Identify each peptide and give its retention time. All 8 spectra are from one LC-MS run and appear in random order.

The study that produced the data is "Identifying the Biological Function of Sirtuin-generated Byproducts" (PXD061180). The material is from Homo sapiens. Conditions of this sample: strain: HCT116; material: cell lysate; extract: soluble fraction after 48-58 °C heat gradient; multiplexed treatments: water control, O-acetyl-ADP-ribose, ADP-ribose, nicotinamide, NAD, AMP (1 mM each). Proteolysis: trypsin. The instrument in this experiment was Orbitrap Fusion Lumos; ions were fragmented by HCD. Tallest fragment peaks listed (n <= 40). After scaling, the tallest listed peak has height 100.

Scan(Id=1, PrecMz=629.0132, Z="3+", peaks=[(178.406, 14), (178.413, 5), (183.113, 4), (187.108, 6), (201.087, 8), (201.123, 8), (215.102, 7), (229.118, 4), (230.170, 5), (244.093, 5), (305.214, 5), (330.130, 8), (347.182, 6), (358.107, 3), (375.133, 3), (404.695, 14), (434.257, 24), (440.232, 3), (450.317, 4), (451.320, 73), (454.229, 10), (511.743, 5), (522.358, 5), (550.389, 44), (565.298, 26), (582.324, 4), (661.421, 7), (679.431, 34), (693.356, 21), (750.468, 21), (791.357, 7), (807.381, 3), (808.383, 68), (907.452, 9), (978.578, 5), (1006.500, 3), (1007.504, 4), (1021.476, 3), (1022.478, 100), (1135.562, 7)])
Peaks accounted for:
| m/z | ion |
|---|---|
| 451.320 | y1 |
| 550.389 | y2 |
| 679.431 | y3 |
| 750.468 | y4 |
| 978.578 | y6 |
| 434.257 | b1 |
| 565.298 | b2 |
| 693.356 | b3 |
| 808.383 | b4 |
| 907.452 | b5 |
| 1022.478 | b6 |
| 1135.562 | b7 |
| 661.421 | y3-H2O |
| 791.357 | b4-NH3 |
| 187.108 | DV-CO internal |
| 201.087 | AE internal |
| 201.123 | DL-CO internal |
| 215.102 | DV internal |
| 229.118 | DL internal |
| 244.093 | QD internal |
| 330.130 | DVD internal |
| 375.133 | MQD internal |
| 305.214 | cleaved tag |
Likeliest peptide: [TMTpro]-EMQDVDLAEVK[TMTpro] [high]
Retention time: 43.4 min

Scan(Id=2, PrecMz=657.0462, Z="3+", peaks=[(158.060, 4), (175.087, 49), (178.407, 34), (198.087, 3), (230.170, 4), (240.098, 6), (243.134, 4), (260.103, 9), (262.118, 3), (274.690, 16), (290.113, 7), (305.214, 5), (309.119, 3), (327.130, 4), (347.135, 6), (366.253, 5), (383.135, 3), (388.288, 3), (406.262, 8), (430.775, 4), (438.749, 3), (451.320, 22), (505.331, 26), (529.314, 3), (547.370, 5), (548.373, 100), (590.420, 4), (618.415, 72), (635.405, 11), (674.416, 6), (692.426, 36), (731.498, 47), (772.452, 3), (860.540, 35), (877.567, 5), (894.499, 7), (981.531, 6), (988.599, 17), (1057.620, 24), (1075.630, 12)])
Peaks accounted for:
| m/z | ion |
|---|---|
| 451.320 | y1 |
| 548.373 | y2 |
| 274.690 | y2++ |
| 635.405 | y3 |
| 692.426 | y4 |
| 894.499 | y5 |
| 981.531 | y6 |
| 406.262 | b1 |
| 505.331 | b2 |
| 618.415 | b3 |
| 731.498 | b4 |
| 860.540 | b5 |
| 988.599 | b6 |
| 1075.630 | b7 |
| 674.416 | y4-H2O |
| 438.749 | y5-H2O++ |
| 1057.620 | b7-H2O |
| 590.420 | a3 |
| 243.134 | IE internal |
| 260.103 | W[Oxidation]G internal |
| 262.118 | SW[Oxidation]-CO internal |
| 290.113 | SW[Oxidation] internal |
| 347.135 | SW[Oxidation]G internal |
| 305.214 | cleaved tag |
Likeliest peptide: [TMTpro]-TVIIEQSW[Oxidation]GSPK[TMTpro] [fairly high]
Retention time: 42.3 min

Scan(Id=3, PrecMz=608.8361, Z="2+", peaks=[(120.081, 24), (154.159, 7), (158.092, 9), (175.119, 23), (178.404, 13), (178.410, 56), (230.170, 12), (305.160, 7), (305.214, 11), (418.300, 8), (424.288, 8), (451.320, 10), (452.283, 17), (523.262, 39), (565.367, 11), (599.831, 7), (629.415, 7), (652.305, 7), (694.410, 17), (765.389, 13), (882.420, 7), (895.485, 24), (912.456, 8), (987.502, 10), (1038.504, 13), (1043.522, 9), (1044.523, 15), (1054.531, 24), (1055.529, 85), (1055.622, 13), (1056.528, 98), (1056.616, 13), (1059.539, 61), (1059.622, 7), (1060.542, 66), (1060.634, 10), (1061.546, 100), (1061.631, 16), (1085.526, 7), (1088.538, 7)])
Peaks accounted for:
| m/z | ion |
|---|---|
| 175.119 | y1 |
| 523.262 | y5 |
| 652.305 | y6 |
| 765.389 | y7 |
| 452.283 | b1 |
| 565.367 | b2 |
| 694.410 | b3 |
| 895.485 | b6 |
| 158.092 | y1-NH3 |
| 305.160 | y2-NH3 |
| 424.288 | a1 |
| 599.831 | precursor-H2O++ |
| 120.081 | imm F |
| 305.214 | cleaved tag |
Likeliest peptide: [TMTpro]-FLESGGFR [high]
Retention time: 34.2 min

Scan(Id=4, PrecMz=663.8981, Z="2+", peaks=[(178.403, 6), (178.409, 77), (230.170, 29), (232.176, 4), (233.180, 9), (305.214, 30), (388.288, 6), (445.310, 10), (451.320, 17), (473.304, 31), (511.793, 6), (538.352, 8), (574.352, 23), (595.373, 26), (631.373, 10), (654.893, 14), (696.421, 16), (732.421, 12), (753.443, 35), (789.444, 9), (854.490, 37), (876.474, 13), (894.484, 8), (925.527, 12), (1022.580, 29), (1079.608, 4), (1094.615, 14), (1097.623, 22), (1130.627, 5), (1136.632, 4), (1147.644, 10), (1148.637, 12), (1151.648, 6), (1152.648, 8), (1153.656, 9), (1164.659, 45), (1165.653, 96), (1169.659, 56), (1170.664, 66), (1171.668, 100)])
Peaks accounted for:
| m/z | ion |
|---|---|
| 451.320 | y1 |
| 538.352 | y2 |
| 595.373 | y3 |
| 696.421 | y4 |
| 753.443 | y5 |
| 854.490 | y6 |
| 925.527 | y7 |
| 473.304 | b2 |
| 574.352 | b3 |
| 631.373 | b4 |
| 732.421 | b5 |
| 789.444 | b6 |
| 876.474 | b7 |
| 445.310 | a2 |
| 654.893 | precursor-H2O++ |
| 305.214 | cleaved tag |
Likeliest peptide: [TMTpro]-PATGTGSK[TMTpro] [high]
Retention time: 10.4 min

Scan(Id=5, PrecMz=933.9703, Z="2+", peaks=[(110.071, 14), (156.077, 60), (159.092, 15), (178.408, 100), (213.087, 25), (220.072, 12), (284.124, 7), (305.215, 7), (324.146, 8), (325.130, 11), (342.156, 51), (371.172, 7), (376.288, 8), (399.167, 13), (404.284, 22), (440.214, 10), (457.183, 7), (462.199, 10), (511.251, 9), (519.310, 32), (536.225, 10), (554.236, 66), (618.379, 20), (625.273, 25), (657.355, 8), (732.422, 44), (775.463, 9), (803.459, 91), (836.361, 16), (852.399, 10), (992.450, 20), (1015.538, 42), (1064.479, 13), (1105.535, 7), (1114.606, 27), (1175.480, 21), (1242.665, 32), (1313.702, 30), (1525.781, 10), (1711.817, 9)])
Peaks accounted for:
| m/z | ion |
|---|---|
| 156.077 | y1 |
| 342.156 | y2 |
| 457.183 | y3 |
| 554.236 | y4 |
| 625.273 | y5 |
| 852.399 | y7 |
| 1064.479 | y9 |
| 404.284 | b1 |
| 519.310 | b2 |
| 618.379 | b3 |
| 732.422 | b4 |
| 803.459 | b5 |
| 1015.538 | b7 |
| 1114.606 | b8 |
| 1242.665 | b9 |
| 1313.702 | b10 |
| 1525.781 | b12 |
| 324.146 | y2-H2O |
| 536.225 | y4-H2O |
| 376.288 | a1 |
| 775.463 | a5 |
| 213.087 | PD internal |
| 284.124 | APD internal |
| 399.167 | PDW internal |
| 440.214 | PDVQ internal |
| 511.251 | PDVQA internal |
| 110.071 | imm H |
| 159.092 | imm W |
| 305.215 | cleaved tag |
Likeliest peptide: [TMTpro]-VDVNAPDVQAPDWH [high]
Retention time: 44.6 min

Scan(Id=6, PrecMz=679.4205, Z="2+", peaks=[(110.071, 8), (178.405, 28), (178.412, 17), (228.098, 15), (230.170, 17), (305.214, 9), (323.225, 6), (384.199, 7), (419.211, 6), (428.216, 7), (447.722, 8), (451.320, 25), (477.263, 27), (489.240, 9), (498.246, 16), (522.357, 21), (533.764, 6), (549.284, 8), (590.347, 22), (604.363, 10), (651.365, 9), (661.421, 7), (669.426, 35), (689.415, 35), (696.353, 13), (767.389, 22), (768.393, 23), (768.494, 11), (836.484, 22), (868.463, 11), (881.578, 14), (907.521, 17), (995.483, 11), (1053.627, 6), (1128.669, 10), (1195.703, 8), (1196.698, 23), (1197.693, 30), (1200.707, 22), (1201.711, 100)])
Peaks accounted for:
| m/z | ion |
|---|---|
| 451.320 | y1 |
| 522.357 | y2 |
| 669.426 | y3 |
| 768.494 | y4 |
| 881.578 | y5 |
| 477.263 | b2 |
| 590.347 | b3 |
| 689.415 | b4 |
| 836.484 | b5 |
| 907.521 | b6 |
| 661.421 | a4 |
| 305.214 | cleaved tag |
Likeliest peptide: [TMTpro]-GDLVFAK[TMTpro] [high]
Retention time: 39.7 min

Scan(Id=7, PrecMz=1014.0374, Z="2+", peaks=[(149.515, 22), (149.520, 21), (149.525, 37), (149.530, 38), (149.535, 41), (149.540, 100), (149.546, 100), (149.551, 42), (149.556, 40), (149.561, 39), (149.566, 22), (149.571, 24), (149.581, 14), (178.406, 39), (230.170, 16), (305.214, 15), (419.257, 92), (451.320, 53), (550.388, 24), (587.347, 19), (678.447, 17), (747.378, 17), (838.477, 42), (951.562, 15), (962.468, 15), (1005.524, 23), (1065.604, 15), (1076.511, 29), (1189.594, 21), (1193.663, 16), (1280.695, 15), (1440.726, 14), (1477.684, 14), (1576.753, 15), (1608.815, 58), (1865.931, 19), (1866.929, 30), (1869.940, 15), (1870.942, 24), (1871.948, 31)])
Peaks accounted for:
| m/z | ion |
|---|---|
| 451.320 | y1 |
| 550.388 | y2 |
| 678.447 | y3 |
| 838.477 | y4 |
| 951.562 | y5 |
| 1065.604 | y6 |
| 1193.663 | y8 |
| 1280.695 | y9 |
| 1440.726 | y10 |
| 1608.815 | y12 |
| 419.257 | b1 |
| 587.347 | b3 |
| 747.378 | b4 |
| 962.468 | b7 |
| 1076.511 | b8 |
| 1189.594 | b9 |
| 1477.684 | b11 |
| 1576.753 | b12 |
| 1005.524 | precursor-NH3++ |
| 305.214 | cleaved tag |
Likeliest peptide: [TMTpro]-NPAC[Carbamidomethyl]SGANIC[Carbamidomethyl]QVK[TMTpro] [high]
Retention time: 18.7 min

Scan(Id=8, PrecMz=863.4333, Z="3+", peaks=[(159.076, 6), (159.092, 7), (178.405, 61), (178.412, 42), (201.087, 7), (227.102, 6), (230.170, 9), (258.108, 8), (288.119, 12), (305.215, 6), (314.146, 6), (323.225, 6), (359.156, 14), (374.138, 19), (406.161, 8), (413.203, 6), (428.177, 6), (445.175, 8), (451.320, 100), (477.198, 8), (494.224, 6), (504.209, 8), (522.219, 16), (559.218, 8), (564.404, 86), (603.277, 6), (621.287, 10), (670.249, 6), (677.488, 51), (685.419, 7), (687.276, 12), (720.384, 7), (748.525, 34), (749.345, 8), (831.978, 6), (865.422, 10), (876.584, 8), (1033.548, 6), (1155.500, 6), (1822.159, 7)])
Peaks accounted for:
| m/z | ion |
|---|---|
| 451.320 | y1 |
| 564.404 | y2 |
| 677.488 | y3 |
| 748.525 | y4 |
| 876.584 | y5 |
| 159.076 | b2 |
| 288.119 | b3 |
| 359.156 | b4 |
| 522.219 | b5 |
| 621.287 | b6 |
| 749.345 | b7 |
| 504.209 | b5-H2O |
| 603.277 | b6-H2O |
| 494.224 | a5 |
| 201.087 | EA internal |
| 227.102 | EP internal |
| 258.108 | GEA internal |
| 314.146 | ANQ internal |
| 374.138 | PEM[Oxidation] internal |
| 406.161 | FEE internal |
| 445.175 | PEM[Oxidation]A internal |
| 559.218 | PEM[Oxidation]AN internal |
| 687.276 | PEM[Oxidation]ANQ internal |
| 305.215 | cleaved tag |
Likeliest peptide: TGEAYVQFEEPEM[Oxidation]ANQALLK[TMTpro] [high]
Retention time: 55.4 min